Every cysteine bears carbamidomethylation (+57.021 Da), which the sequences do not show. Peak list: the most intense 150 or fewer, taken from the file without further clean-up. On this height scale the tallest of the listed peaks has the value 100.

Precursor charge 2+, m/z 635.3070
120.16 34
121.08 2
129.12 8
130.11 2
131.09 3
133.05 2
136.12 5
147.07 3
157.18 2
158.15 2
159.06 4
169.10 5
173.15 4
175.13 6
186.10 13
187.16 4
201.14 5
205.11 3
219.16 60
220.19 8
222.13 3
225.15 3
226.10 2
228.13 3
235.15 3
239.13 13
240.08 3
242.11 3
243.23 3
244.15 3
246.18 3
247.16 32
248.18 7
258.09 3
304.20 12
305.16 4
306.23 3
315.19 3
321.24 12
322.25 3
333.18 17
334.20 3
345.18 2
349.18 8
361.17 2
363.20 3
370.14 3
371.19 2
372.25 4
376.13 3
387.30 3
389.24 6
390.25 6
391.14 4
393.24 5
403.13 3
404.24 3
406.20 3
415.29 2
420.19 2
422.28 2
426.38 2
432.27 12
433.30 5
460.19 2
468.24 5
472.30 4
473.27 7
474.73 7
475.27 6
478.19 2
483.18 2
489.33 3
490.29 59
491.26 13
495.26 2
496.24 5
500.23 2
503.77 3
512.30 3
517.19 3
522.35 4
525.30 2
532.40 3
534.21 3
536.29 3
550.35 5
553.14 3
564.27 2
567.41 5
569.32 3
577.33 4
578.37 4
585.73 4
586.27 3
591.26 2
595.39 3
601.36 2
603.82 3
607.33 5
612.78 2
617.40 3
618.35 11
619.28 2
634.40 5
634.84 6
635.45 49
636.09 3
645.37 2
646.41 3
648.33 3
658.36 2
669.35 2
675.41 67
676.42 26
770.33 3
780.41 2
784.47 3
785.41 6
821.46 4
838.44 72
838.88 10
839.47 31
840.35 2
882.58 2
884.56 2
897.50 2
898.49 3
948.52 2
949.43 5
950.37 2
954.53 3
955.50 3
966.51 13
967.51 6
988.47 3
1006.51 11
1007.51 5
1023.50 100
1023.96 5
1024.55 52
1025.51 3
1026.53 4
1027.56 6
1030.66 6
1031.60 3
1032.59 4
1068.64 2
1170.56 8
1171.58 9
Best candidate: VFGQYGQPSMR [99%]
Modified residues: none; Theoretical neutral mass: 1268.5972 Da; Precursor mass error: +1.8 ppm; Cleavages seen: 10 of 10; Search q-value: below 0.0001; Protein match: Alcohol dehydrogenase zinc-binding domain protein (Nmar_1079, A9A4J7); Location: 44-54; Taxon: Nitrosopumilus maritimus
Peak assignments: 120.16 is immonium F, 136.12 is immonium Y, 157.18 is y1-H2O, 175.13 is y1, 219.16 is a2, 247.16 is b2, 304.20 is b3, 306.23 is y2, 393.24 is y3, 404.24 is a4, 415.29 is b4-NH3, 432.27 is b4, 472.30 is y4-H2O, 473.27 is y4-NH3, 490.29 is y4, 491.26 is y4 13C, 577.33 is b5-H2O, 595.39 is b5, 601.36 is y5-NH3, 618.35 is y5, 619.28 is y5 13C, 658.36 is y6-NH3, 675.41 is y6, 676.42 is y6 13C, 780.41 is b7, 838.44 is y7, 948.52 is y8-H2O, 949.43 is y8-NH3, 950.37 is y8-NH3 13C, 966.51 is y8, 967.51 is y8 13C, 1006.51 is y9-NH3, 1007.51 is y9-NH3 13C, 1023.50 is y9, 1170.56 is y10

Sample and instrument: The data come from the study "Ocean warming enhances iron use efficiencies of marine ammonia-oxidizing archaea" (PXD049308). This one is from Nitrosopumilus maritimus SCM1. Sample details: strain: SCM1; material: whole cells; medium: trace metal clean medium with 1 mM ammonia. Digested with trypsin. The instrument was Orbitrap Fusion. Fragment tolerance: 0.5 m/z.